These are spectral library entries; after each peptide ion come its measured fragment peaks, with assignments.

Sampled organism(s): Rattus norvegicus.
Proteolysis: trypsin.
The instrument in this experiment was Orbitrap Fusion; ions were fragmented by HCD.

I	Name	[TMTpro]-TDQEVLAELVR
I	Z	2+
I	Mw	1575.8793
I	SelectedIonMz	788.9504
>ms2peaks
m/z 120.081; abundance 50
m/z 136.076; abundance 15
m/z 153.066; abundance 8
m/z 158.093; abundance 15; label y1-NH3
m/z 159.092; abundance 16
m/z 167.082; abundance 7
m/z 173.150; abundance 5
m/z 175.119; abundance 100; label y1
m/z 185.092; abundance 7
m/z 185.129; abundance 5
m/z 185.165; abundance 11
m/z 195.077; abundance 8
m/z 199.108; abundance 4
m/z 201.087; abundance 15
m/z 213.087; abundance 10
m/z 213.160; abundance 4
m/z 215.139; abundance 8
m/z 217.082; abundance 5
m/z 226.497; abundance 14
m/z 227.103; abundance 4
m/z 230.171; abundance 37
m/z 231.098; abundance 4
m/z 232.177; abundance 4
m/z 233.181; abundance 12
m/z 235.108; abundance 4
m/z 243.134; abundance 4
m/z 244.093; abundance 8
m/z 257.161; abundance 15; label y2-NH3
m/z 258.109; abundance 12
m/z 274.188; abundance 5; label y2
m/z 305.215; abundance 36; label intact tag
m/z 314.135; abundance 7
m/z 314.172; abundance 21; label int LAE
m/z 348.257; abundance 4
m/z 357.177; abundance 8; label int QEV
m/z 370.245; abundance 7; label y3-NH3
m/z 373.136; abundance 13; label int DQE
m/z 387.272; abundance 48; label y3
m/z 388.288; abundance 10
m/z 389.699; abundance 10
m/z 390.304; abundance 4
m/z 392.247; abundance 4
m/z 404.283; abundance 7
m/z 406.262; abundance 13; label b1
m/z 413.241; abundance 7; label int EVLA
m/z 418.299; abundance 16
m/z 427.256; abundance 4; label int LAEL
m/z 434.258; abundance 5
m/z 439.233; abundance 15
m/z 451.321; abundance 39
m/z 452.283; abundance 23
m/z 453.235; abundance 4
m/z 472.204; abundance 9; label int DQEV
m/z 495.776; abundance 7
m/z 516.315; abundance 13; label y4
m/z 521.290; abundance 35; label b2
m/z 524.272; abundance 7
m/z 547.342; abundance 8
m/z 564.405; abundance 4
m/z 580.364; abundance 14
m/z 582.367; abundance 4
m/z 587.353; abundance 20; label y5
m/z 599.352; abundance 11
m/z 649.349; abundance 14; label b3
m/z 649.393; abundance 4
m/z 670.342; abundance 3
m/z 686.384; abundance 10
m/z 700.437; abundance 13; label y6
m/z 718.415; abundance 4
m/z 735.419; abundance 4
m/z 736.423; abundance 11
m/z 748.454; abundance 4
m/z 750.396; abundance 5; label a4
m/z 756.408; abundance 3
m/z 767.445; abundance 4
m/z 778.391; abundance 55; label b4
m/z 799.505; abundance 37; label y7
m/z 846.413; abundance 4
m/z 877.460; abundance 50; label b5
m/z 928.547; abundance 8; label y8
m/z 990.545; abundance 14; label b6
m/z 1038.594; abundance 9; label y9-H2O
m/z 1039.581; abundance 17; label y9-NH3
m/z 1056.607; abundance 96; label y9
m/z 1061.581; abundance 10; label b7
m/z 1171.635; abundance 18; label y10
m/z 1190.625; abundance 9; label b8
m/z 1272.675; abundance 4
m/z 1347.724; abundance 4
m/z 1348.729; abundance 4
m/z 1398.730; abundance 20
m/z 1401.734; abundance 9
m/z 1402.740; abundance 11
m/z 1403.746; abundance 13
m/z 1404.746; abundance 25
m/z 1415.751; abundance 29
m/z 1416.751; abundance 55
m/z 1419.764; abundance 31
m/z 1420.766; abundance 44
m/z 1421.770; abundance 58
Est. probability: 0.99

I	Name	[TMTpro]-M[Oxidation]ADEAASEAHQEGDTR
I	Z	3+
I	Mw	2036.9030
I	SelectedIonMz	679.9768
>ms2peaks
m/z 120.199; abundance 2
m/z 138.769; abundance 2
m/z 155.093; abundance 2
m/z 155.268; abundance 2
m/z 158.093; abundance 4; label y1-NH3
m/z 159.077; abundance 2; label int AS
m/z 164.019; abundance 2
m/z 175.119; abundance 17; label y1
m/z 189.564; abundance 2
m/z 209.104; abundance 4; label int AH
m/z 210.749; abundance 2
m/z 217.083; abundance 3; label int SE
m/z 218.628; abundance 2
m/z 225.938; abundance 2
m/z 225.948; abundance 10
m/z 225.955; abundance 12
m/z 225.968; abundance 2
m/z 227.242; abundance 2
m/z 230.171; abundance 3
m/z 231.443; abundance 2
m/z 232.141; abundance 4
m/z 232.177; abundance 3
m/z 259.141; abundance 4; label y2-NH3
m/z 266.125; abundance 4; label int HQ
m/z 270.110; abundance 3
m/z 275.928; abundance 2
m/z 276.167; abundance 100; label y2
m/z 276.217; abundance 5
m/z 276.445; abundance 2
m/z 298.118; abundance 2
m/z 305.216; abundance 8; label intact tag
m/z 316.115; abundance 4; label int ADE
m/z 323.546; abundance 2
m/z 337.162; abundance 3; label int AHQ
m/z 348.258; abundance 4
m/z 356.094; abundance 2
m/z 376.289; abundance 2
m/z 384.183; abundance 4
m/z 387.703; abundance 4
m/z 388.252; abundance 2
m/z 421.691; abundance 2; label y7^2
m/z 423.221; abundance 3
m/z 448.216; abundance 9; label y4
m/z 451.321; abundance 3
m/z 452.251; abundance 5; label b1
m/z 468.533; abundance 2
m/z 473.471; abundance 2
m/z 520.343; abundance 3
m/z 531.725; abundance 2
m/z 540.821; abundance 3
m/z 574.317; abundance 9; label b3-CH4SO
m/z 577.259; abundance 10; label y5
m/z 633.390; abundance 3
m/z 636.281; abundance 3; label y12^2
m/z 638.315; abundance 8; label b3
m/z 687.307; abundance 3; label y6-H2O
m/z 688.291; abundance 2; label y6-NH3
m/z 703.359; abundance 8; label b4-CH4SO
m/z 705.318; abundance 13; label y6
m/z 710.266; abundance 2
m/z 725.033; abundance 2
m/z 742.974; abundance 2
m/z 767.357; abundance 11; label b4
m/z 774.395; abundance 4; label b5-CH4SO
m/z 838.393; abundance 4; label b5
m/z 842.376; abundance 10; label y7
m/z 845.432; abundance 5; label b6-CH4SO
m/z 913.413; abundance 9; label y8
m/z 1131.486; abundance 3
m/z 1132.546; abundance 2; label b9-CH4SO
m/z 1147.059; abundance 2
m/z 1200.523; abundance 3; label y11
m/z 1319.586; abundance 2
m/z 2035.857; abundance 2
Est. probability: 0.99

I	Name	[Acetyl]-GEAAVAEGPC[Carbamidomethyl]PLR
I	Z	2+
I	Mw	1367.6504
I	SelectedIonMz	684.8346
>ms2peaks
m/z 120.081; abundance 4
m/z 122.776; abundance 2
m/z 136.076; abundance 18
m/z 143.118; abundance 4; label int AV-CO
m/z 146.022; abundance 2
m/z 152.071; abundance 2
m/z 155.082; abundance 3; label int GP
m/z 156.077; abundance 2
m/z 158.093; abundance 3; label y1-NH3
m/z 171.113; abundance 3; label int AV
m/z 172.031; abundance 3
m/z 172.108; abundance 2
m/z 173.150; abundance 2
m/z 175.119; abundance 31; label y1
m/z 183.150; abundance 4; label int PL-CO
m/z 195.379; abundance 2
m/z 199.108; abundance 4
m/z 199.384; abundance 2
m/z 201.087; abundance 4; label a2
m/z 211.144; abundance 5; label int PL
m/z 213.087; abundance 2
m/z 225.535; abundance 24
m/z 227.040; abundance 3
m/z 228.071; abundance 2
m/z 229.082; abundance 69; label b2
m/z 230.171; abundance 20
m/z 233.181; abundance 5
m/z 241.092; abundance 3
m/z 243.787; abundance 2
m/z 258.091; abundance 4; label int PC[Carbamidomethyl]
m/z 267.752; abundance 2
m/z 272.125; abundance 24; label a3
m/z 276.216; abundance 3
m/z 282.108; abundance 3; label b3-H2O
m/z 296.490; abundance 3
m/z 300.119; abundance 100; label b3
m/z 305.215; abundance 27
m/z 305.614; abundance 3
m/z 315.112; abundance 4; label int GPC[Carbamidomethyl]
m/z 321.210; abundance 3
m/z 322.242; abundance 4
m/z 323.226; abundance 3
m/z 325.224; abundance 4
m/z 348.257; abundance 2
m/z 365.200; abundance 33
m/z 366.677; abundance 2
m/z 368.230; abundance 17; label y3-NH3
m/z 371.157; abundance 36; label b4
m/z 371.170; abundance 3
m/z 371.175; abundance 3; label int C[Carbamidomethyl]PL
m/z 382.210; abundance 2
m/z 385.256; abundance 5; label y3
m/z 388.289; abundance 5
m/z 392.247; abundance 11
m/z 393.620; abundance 2
m/z 404.281; abundance 2
m/z 413.934; abundance 2
m/z 433.272; abundance 2
m/z 451.321; abundance 25
m/z 453.678; abundance 2
m/z 461.305; abundance 5
m/z 489.300; abundance 9
m/z 508.342; abundance 12
m/z 534.358; abundance 2
m/z 538.353; abundance 10
m/z 564.316; abundance 4
m/z 594.367; abundance 10
m/z 609.387; abundance 3
m/z 621.390; abundance 43
m/z 642.339; abundance 4; label y5
m/z 699.362; abundance 26; label y6
m/z 700.365; abundance 29
m/z 828.402; abundance 3; label y7
m/z 829.404; abundance 12
m/z 881.503; abundance 10
m/z 899.442; abundance 12; label y8
m/z 900.445; abundance 22
m/z 998.508; abundance 4; label y9
m/z 999.515; abundance 19
m/z 1071.548; abundance 3
m/z 1213.673; abundance 4
Est. probability: 0.99

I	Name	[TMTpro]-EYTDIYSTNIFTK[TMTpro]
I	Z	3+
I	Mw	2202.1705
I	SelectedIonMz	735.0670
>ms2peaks
m/z 120.081; abundance 7; label imm(F)
m/z 136.076; abundance 55; label imm(Y)
m/z 153.066; abundance 1
m/z 155.118; abundance 1
m/z 161.092; abundance 1; label int ST-CO
m/z 171.077; abundance 4; label int ST-H2O
m/z 183.113; abundance 1
m/z 189.087; abundance 2; label int ST
m/z 198.088; abundance 1; label int TN-H2O
m/z 199.072; abundance 1; label int TD-H2O
m/z 200.140; abundance 4; label int NI-CO
m/z 201.124; abundance 2
m/z 205.098; abundance 1
m/z 216.098; abundance 6; label int TN
m/z 217.082; abundance 2; label int TD
m/z 223.108; abundance 2; label int YS-CO
m/z 228.135; abundance 1; label int NI
m/z 230.171; abundance 6
m/z 232.177; abundance 2
m/z 233.093; abundance 3; label int YS-H2O
m/z 233.166; abundance 1
m/z 233.181; abundance 2
m/z 239.114; abundance 1
m/z 240.098; abundance 1
m/z 249.160; abundance 1
m/z 251.103; abundance 3; label int YS
m/z 267.109; abundance 2
m/z 284.161; abundance 2
m/z 285.120; abundance 2; label int STN-H2O
m/z 303.131; abundance 2; label int STN
m/z 305.215; abundance 5; label intact tag
m/z 316.130; abundance 3
m/z 334.140; abundance 1
m/z 340.683; abundance 4
m/z 349.688; abundance 1
m/z 388.289; abundance 2
m/z 398.196; abundance 4
m/z 406.263; abundance 2; label a1
m/z 407.202; abundance 1
m/z 434.258; abundance 14; label b1
m/z 451.321; abundance 20; label y1
m/z 534.359; abundance 1; label y2-H2O
m/z 551.367; abundance 1
m/z 552.369; abundance 24; label y2
m/z 562.354; abundance 1
m/z 564.803; abundance 1
m/z 569.328; abundance 1; label a2
m/z 597.322; abundance 9; label b2
m/z 661.386; abundance 1
m/z 680.359; abundance 2; label b3-H2O
m/z 681.428; abundance 2; label y3-H2O
m/z 698.370; abundance 5; label b3
m/z 699.438; abundance 25; label y3
m/z 741.412; abundance 1
m/z 790.428; abundance 3
m/z 795.386; abundance 3; label b4-H2O
m/z 812.394; abundance 4
m/z 812.522; abundance 2; label y4
m/z 813.396; abundance 100; label b4
m/z 898.486; abundance 5; label a5
m/z 925.478; abundance 2
m/z 926.481; abundance 39; label b5
m/z 926.567; abundance 1; label y5
m/z 1061.550; abundance 1; label a6
m/z 1089.545; abundance 6; label b6
m/z 1158.566; abundance 3; label b7-H2O
m/z 1176.577; abundance 1; label b7
Est. probability: 0.99

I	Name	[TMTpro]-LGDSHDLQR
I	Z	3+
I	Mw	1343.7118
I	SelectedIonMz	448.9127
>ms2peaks
m/z 120.069; abundance 9
m/z 122.072; abundance 2
m/z 138.066; abundance 2
m/z 144.079; abundance 4
m/z 145.076; abundance 3
m/z 147.089; abundance 3
m/z 148.086; abundance 2
m/z 148.092; abundance 3
m/z 150.067; abundance 2
m/z 150.093; abundance 5
m/z 150.099; abundance 5
m/z 151.096; abundance 5
m/z 152.082; abundance 6
m/z 154.061; abundance 3
m/z 157.109; abundance 2; label y1-H2O
m/z 158.093; abundance 11; label y1-NH3
m/z 161.141; abundance 5
m/z 166.061; abundance 4
m/z 167.093; abundance 5
m/z 175.119; abundance 68; label y1
m/z 179.093; abundance 9
m/z 180.077; abundance 3
m/z 181.109; abundance 3
m/z 195.088; abundance 4
m/z 195.656; abundance 4
m/z 197.104; abundance 14; label int SH-CO
m/z 201.124; abundance 16; label int DL-CO
m/z 207.088; abundance 6; label int SH-H2O
m/z 208.072; abundance 9
m/z 225.099; abundance 28; label int SH
m/z 225.135; abundance 2
m/z 226.119; abundance 4
m/z 227.103; abundance 4
m/z 229.119; abundance 6; label int DL
m/z 229.130; abundance 4
m/z 229.168; abundance 3
m/z 230.171; abundance 9
m/z 232.178; abundance 3
m/z 233.181; abundance 4
m/z 235.182; abundance 2
m/z 235.188; abundance 3
m/z 236.185; abundance 4
m/z 242.150; abundance 6; label int LQ
m/z 252.098; abundance 3
m/z 253.094; abundance 18; label int HD
m/z 268.141; abundance 8
m/z 269.125; abundance 9
m/z 286.151; abundance 20; label y2-NH3
m/z 303.178; abundance 17; label y2
m/z 305.215; abundance 20; label intact tag
m/z 322.115; abundance 4; label int DSH-H2O
m/z 334.678; abundance 26; label y5^2
m/z 340.126; abundance 13; label int DSH
m/z 348.167; abundance 5
m/z 351.142; abundance 3
m/z 366.178; abundance 4; label int HDL
m/z 369.152; abundance 3
m/z 378.194; abundance 6; label y6^2
m/z 381.225; abundance 5
m/z 382.209; abundance 3
m/z 384.721; abundance 4
m/z 390.304; abundance 10; label a1
m/z 392.247; abundance 6
m/z 393.726; abundance 5
m/z 397.148; abundance 3; label int GDSH
m/z 399.235; abundance 5; label y3-NH3
m/z 407.723; abundance 3; label b5^2
m/z 416.262; abundance 79; label y3
m/z 418.299; abundance 20; label b1
m/z 420.242; abundance 3
m/z 429.244; abundance 2
m/z 453.210; abundance 4; label int SHDL
m/z 455.152; abundance 3; label int DSHD
m/z 456.231; abundance 3; label b6-H2O^2
m/z 464.218; abundance 4; label y8^2
m/z 465.237; abundance 11; label b6^2
m/z 475.321; abundance 18; label b2
m/z 492.348; abundance 3
m/z 494.164; abundance 3
m/z 512.175; abundance 9
m/z 513.279; abundance 2; label y4-H2O
m/z 514.263; abundance 8; label y4-NH3
m/z 518.363; abundance 3
m/z 531.289; abundance 100; label y4
m/z 541.274; abundance 4
m/z 581.268; abundance 2
m/z 589.344; abundance 3
m/z 590.348; abundance 65; label b3
m/z 625.260; abundance 5
m/z 649.385; abundance 10; label a4
m/z 659.369; abundance 9; label b4-H2O
m/z 668.349; abundance 16; label y5
m/z 677.380; abundance 26; label b4
m/z 737.371; abundance 4; label y6-H2O
m/z 753.317; abundance 3
m/z 755.381; abundance 23; label y6
m/z 870.407; abundance 4; label y7
m/z 909.419; abundance 4; label y8-H2O
m/z 927.430; abundance 23; label y8
m/z 1040.514; abundance 5
Est. probability: 0.99

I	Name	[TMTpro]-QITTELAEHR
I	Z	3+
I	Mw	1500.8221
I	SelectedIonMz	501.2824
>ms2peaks
m/z 139.087; abundance 1
m/z 140.071; abundance 1
m/z 141.066; abundance 1
m/z 152.107; abundance 1
m/z 155.093; abundance 3
m/z 156.077; abundance 2
m/z 156.593; abundance 2; label y2^2
m/z 157.097; abundance 2
m/z 157.109; abundance 2; label y1-H2O
m/z 157.134; abundance 1; label int LA-CO
m/z 158.093; abundance 5; label y1-NH3
m/z 167.082; abundance 4
m/z 170.045; abundance 1
m/z 175.108; abundance 2; label int TT-CO
m/z 175.119; abundance 31; label y1
m/z 180.088; abundance 1
m/z 185.092; abundance 11; label int TT-H2O
m/z 185.129; abundance 1; label int LA
m/z 197.129; abundance 3; label int IT-H2O
m/z 201.087; abundance 1; label int AE
m/z 203.103; abundance 5; label int TT
m/z 203.143; abundance 4
m/z 213.087; abundance 2; label int TE-H2O
m/z 215.139; abundance 3; label int IT
m/z 217.141; abundance 2
m/z 221.104; abundance 3
m/z 226.656; abundance 1
m/z 230.171; abundance 4
m/z 231.098; abundance 6; label int TE
m/z 233.180; abundance 1
m/z 234.135; abundance 1
m/z 248.194; abundance 2
m/z 249.099; abundance 5; label int EH-H2O
m/z 251.172; abundance 3
m/z 252.146; abundance 7
m/z 256.633; abundance 1; label y4^2
m/z 267.109; abundance 4; label int EH
m/z 268.129; abundance 2
m/z 277.141; abundance 3
m/z 278.125; abundance 3
m/z 280.166; abundance 2
m/z 294.168; abundance 3; label y2-H2O
m/z 295.152; abundance 9; label y2-NH3
m/z 301.204; abundance 1
m/z 304.231; abundance 1
m/z 305.215; abundance 10; label intact tag
m/z 312.178; abundance 33; label y2
m/z 314.135; abundance 1
m/z 315.201; abundance 3
m/z 315.693; abundance 3
m/z 320.136; abundance 2; label int AEH-H2O
m/z 322.241; abundance 10
m/z 324.207; abundance 3
m/z 338.146; abundance 3; label int AEH
m/z 344.182; abundance 2; label int TEL
m/z 356.720; abundance 3
m/z 363.178; abundance 1
m/z 365.725; abundance 3
m/z 368.691; abundance 1; label y6-H2O^2
m/z 388.289; abundance 1
m/z 405.279; abundance 15; label a1
m/z 406.184; abundance 2
m/z 407.168; abundance 1
m/z 407.244; abundance 1
m/z 420.242; abundance 5
m/z 423.211; abundance 2; label y3-H2O
m/z 424.194; abundance 2; label y3-NH3
m/z 432.270; abundance 4
m/z 433.274; abundance 100; label b1
m/z 441.221; abundance 8; label y3
m/z 451.231; abundance 1; label int LAEH
m/z 451.321; abundance 2
m/z 477.222; abundance 1
m/z 495.231; abundance 3; label y4-NH3
m/z 512.259; abundance 24; label y4
m/z 518.363; abundance 7; label a2
m/z 533.327; abundance 3
m/z 546.358; abundance 24; label b2
m/z 574.389; abundance 1
m/z 602.348; abundance 1
m/z 603.380; abundance 2
m/z 608.315; abundance 2; label y5-NH3
m/z 620.358; abundance 2
m/z 625.343; abundance 20; label y5
m/z 629.395; abundance 6; label b3-H2O
m/z 647.406; abundance 7; label b3
m/z 704.427; abundance 1
m/z 720.459; abundance 1; label a4
m/z 730.443; abundance 6; label b4-H2O
m/z 736.375; abundance 4; label y6-H2O
m/z 748.453; abundance 3; label b4
m/z 754.385; abundance 11; label y6
m/z 811.405; abundance 2
m/z 849.500; abundance 1; label a5
m/z 855.433; abundance 12; label y7
m/z 859.487; abundance 1; label b5-H2O
m/z 877.496; abundance 4; label b5
m/z 956.483; abundance 3; label y8
Est. probability: 0.99